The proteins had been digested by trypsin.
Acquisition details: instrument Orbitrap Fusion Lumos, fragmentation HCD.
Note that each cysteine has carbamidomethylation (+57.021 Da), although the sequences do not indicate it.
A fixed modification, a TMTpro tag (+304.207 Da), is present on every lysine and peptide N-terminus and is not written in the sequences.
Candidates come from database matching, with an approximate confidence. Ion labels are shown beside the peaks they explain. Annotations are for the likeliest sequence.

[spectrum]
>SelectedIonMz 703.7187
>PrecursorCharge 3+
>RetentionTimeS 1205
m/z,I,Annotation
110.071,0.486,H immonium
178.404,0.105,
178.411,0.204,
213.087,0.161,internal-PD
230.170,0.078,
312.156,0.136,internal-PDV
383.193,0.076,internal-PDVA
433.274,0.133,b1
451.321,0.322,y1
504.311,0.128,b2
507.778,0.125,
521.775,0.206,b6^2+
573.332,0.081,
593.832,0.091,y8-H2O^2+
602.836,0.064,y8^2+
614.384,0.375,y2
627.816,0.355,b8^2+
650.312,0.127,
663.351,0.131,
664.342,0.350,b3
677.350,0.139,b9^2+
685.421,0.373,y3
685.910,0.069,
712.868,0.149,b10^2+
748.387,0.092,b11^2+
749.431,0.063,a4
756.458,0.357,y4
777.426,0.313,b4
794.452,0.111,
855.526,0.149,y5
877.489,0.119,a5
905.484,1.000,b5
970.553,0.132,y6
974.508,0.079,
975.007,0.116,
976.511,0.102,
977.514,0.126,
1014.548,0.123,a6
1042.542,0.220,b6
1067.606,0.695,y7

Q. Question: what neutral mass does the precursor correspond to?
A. First m/z − 1.00728, then × 3: 2108.134 Da.

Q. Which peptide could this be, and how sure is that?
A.
  QACLQHPDVAAYK - secure